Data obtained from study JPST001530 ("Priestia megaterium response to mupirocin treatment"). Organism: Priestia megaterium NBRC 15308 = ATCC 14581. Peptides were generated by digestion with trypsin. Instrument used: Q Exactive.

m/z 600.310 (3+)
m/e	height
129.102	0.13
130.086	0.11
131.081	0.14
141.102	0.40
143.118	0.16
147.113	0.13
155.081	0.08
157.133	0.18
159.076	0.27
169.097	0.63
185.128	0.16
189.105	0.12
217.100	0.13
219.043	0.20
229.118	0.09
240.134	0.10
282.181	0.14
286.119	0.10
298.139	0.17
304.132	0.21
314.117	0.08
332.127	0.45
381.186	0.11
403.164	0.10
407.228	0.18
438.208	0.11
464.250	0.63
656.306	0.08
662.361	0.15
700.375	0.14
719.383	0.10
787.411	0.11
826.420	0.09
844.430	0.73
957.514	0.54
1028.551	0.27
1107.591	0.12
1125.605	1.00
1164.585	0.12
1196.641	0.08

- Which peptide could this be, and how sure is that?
  1) TGIDCLAPALGSVHGPYK [0.99]

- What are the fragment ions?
  * 129.102 = y1-H2O
* 130.086 = y1-NH3
* 131.081 = a2
* 141.102 = int AP-CO
* 147.113 = y1
* 155.081 = int GP
* 157.133 = int LA-CO
* 159.076 = b2
* 169.097 = int AP
* 185.128 = int LA
* 189.105 = int CL-CO
* 217.100 = int CL
* 219.043 = int DC
* 229.118 = int ID
* 240.134 = int APA
* 282.181 = int LAP
* 332.127 = int IDC
* 381.186 = int GSVH
* 403.164 = int DCLA
* 407.228 = y3
* 464.250 = y4
* 656.306 = b7-H2O
* 700.375 = y6
* 787.411 = y7
* 826.420 = y8-H2O
* 844.430 = y8
* 957.514 = y9
* 1028.551 = y10
* 1107.591 = y11-H2O
* 1125.605 = y11
* 1196.641 = y12

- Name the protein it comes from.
  Fructose-1,6-bisphosphate aldolase, class II (fba, A0A0B6ASR3), residues 168 to 185.